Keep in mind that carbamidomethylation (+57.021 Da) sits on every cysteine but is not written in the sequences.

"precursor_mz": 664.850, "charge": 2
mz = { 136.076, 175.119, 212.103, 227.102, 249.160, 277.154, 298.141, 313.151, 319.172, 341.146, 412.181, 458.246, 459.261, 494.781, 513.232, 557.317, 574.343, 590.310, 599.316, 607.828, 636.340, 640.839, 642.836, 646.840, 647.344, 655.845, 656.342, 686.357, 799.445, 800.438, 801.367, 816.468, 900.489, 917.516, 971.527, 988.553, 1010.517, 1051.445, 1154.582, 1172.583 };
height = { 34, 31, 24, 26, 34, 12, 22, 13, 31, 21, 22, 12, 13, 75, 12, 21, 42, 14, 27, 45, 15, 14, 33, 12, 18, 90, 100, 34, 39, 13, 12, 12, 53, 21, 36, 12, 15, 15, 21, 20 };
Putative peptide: GGPEATLEVRGSR
ID confidence: 0.99
Modified residues: none; Molecular formula: C54H93N19O20; Monoisotopic mass: 1327.6844 Da; Backbone bonds with an ion: 9 of 12; Order not fixed by the main ion series: L7-E8, V9-R10, G11-S12
Matched peaks: 175.119: y1, 212.103: b3, 227.102: PE internal, 298.141: PEA internal, 313.151: a4, 319.172: y3, 341.146: b4, 412.181: b5, 458.246: y4-NH3, 459.261: y8++, 494.781: y9++, 513.232: b6, 557.317: y5-NH3, 574.343: y5, 599.316: y11-NH3++, 607.828: y11++, 636.340: y12++, 655.845: prec-H2O++, 656.342: prec-NH3++, 686.357: y6-NH3, 799.445: y7-NH3, 816.468: y7, 900.489: y8-NH3, 917.516: y8, 971.527: y9-NH3, 988.553: y9, 1010.517: b10, 1154.582: b12

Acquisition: Recorded for this sample: run type: standard. Fragmented using HCD. No biological sample was used; the peptides were synthesised.